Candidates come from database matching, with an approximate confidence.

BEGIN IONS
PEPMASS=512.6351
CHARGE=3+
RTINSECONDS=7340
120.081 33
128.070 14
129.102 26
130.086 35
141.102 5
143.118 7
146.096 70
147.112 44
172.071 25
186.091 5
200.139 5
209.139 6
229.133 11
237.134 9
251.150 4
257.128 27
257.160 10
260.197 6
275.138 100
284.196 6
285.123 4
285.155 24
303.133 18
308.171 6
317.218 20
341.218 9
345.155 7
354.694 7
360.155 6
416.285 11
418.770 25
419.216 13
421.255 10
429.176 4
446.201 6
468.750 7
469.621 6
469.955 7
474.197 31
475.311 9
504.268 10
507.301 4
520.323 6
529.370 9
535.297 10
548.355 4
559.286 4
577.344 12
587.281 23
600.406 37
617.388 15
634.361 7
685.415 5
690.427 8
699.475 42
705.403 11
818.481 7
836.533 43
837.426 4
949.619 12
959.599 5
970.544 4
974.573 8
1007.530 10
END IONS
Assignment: [Delta:H(2)C(2)]-EFGNIIHVALVGIK - 90%
Modified residues: an acetaldehyde adduct on the N-terminus | Theoretical neutral mass: 1534.8871 Da | Intensity explained: 73% | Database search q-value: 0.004 | Residues the ladder does not order: E1-F2
Fragment assignments: 120.081 (F immonium); 128.070 (a1+); 129.102 (y1-H2O+); 130.086 (y1-NH3+); 147.112 (y1+); 172.071 (int GN); 209.139 (int HV-CO); 237.134 (int HV); 251.150 (int IH); 260.197 (y2+); 275.138 (a2+); 284.196 (int VAL); 285.123 (b2-H2O+); 285.155 (int GNI); 303.133 (b2+); 308.171 (int HVA); 317.218 (y3+); 341.218 (int NII); 360.155 (b3+); 416.285 (y4+); 418.770 (y8++); 419.216 (b7++); 421.255 (int IHVA); 446.201 (a4+); 468.750 (b8++); 474.197 (b4+); 475.311 (y9++); 504.268 (b9++); 529.370 (y5+); 559.286 (a5+); 587.281 (b5+); 600.406 (y6+); 617.388 (y12++); 699.475 (y7+); 836.533 (y8+); 837.426 (b7+); 949.619 (y9+); 1007.530 (b9+)

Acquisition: Sample source (organism): Marchantia polymorpha. The proteins underwent trypsin digestion. Spectra from Orbitrap Exploris 480, fragmentation method HCD.